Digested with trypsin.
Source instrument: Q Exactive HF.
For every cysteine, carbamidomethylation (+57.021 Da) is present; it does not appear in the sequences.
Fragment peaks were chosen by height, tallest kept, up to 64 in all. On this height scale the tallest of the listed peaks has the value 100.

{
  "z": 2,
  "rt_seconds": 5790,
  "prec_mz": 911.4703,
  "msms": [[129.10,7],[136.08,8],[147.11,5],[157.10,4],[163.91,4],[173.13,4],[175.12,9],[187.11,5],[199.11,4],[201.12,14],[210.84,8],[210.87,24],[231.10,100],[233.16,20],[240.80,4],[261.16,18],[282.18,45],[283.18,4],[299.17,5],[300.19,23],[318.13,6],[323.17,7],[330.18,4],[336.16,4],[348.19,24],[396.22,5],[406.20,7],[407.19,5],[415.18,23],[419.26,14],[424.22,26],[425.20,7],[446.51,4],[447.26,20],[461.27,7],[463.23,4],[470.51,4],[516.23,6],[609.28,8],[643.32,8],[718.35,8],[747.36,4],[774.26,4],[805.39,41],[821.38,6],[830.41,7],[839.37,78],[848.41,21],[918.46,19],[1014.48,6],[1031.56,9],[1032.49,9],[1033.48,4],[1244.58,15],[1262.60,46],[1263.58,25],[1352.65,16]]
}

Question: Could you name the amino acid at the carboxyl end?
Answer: The residue is aspartate (D).

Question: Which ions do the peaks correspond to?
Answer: 231.10 is y2, 318.13 is y3, 415.18 is y4, 516.23 is y5, 839.37 is y8, 1262.60 is y12, 187.11 is b2, 300.19 is b3, 447.26 is b4, 821.38 is y8-H2O, 1244.58 is y12-H2O, 282.18 is b3-H2O, 419.26 is a4, 173.13 is internal-SL-CO, 199.11 is internal-TP, 201.12 is internal-SL, 233.16 is internal-LF-CO, 261.16 is internal-LF, 323.17 is internal-PPQ, 330.18 is internal-SLF-H2O, 348.19 is internal-SLF, 424.22 is internal-PPQT, 425.20 is internal-TPPE, 461.27 is internal-SLFI, 609.28 is internal-PPETPS

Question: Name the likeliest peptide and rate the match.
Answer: VSLFIPPQTPPETPSPD (99%)

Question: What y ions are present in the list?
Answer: y2, y3, y4, y5, y8 and y12.

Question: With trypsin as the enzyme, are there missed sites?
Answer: Count: 0.

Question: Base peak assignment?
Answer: The ion at m/z 231.10 is y2, corresponding to the last 2 residues (PD), charge 1+.